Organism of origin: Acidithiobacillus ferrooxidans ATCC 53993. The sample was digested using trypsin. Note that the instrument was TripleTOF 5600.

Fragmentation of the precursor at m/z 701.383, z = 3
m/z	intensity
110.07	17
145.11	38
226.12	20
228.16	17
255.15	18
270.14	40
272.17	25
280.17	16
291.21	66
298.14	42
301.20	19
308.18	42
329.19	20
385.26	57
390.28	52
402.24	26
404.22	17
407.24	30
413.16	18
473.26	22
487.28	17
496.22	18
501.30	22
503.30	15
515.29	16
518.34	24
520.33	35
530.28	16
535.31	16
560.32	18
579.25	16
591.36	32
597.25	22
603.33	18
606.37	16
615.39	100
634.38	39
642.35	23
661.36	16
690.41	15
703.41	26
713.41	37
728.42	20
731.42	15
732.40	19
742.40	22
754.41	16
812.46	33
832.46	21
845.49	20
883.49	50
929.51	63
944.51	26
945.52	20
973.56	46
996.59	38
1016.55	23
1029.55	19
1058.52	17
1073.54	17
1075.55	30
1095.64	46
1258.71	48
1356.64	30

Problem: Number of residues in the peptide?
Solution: A total of 17 residues.

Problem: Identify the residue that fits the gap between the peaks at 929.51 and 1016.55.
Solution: Between the peaks lies a gap of 87.04, matching serine (S), for which the residue mass is 87.03.

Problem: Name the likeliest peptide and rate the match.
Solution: [iTRAQ4plex]-RAYVPLELSPESLSIQR
Match probability: 99%

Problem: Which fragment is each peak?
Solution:
  929.51 y8
  973.56 b7
  634.38 b4
  145.11 tag ion
  703.41 y6
  1016.55 y9
  832.46 y7
  487.28 b7²⁺
  535.31 b3
  731.42 b5
  503.30 y4
Probable second peptide in the scan: [iTRAQ4plex]-YVLAVAAADLPR (2+), giving y2 272.17, y3 385.26, b2 407.24, b3 520.33, b4 591.36, y8 812.46, y10 996.59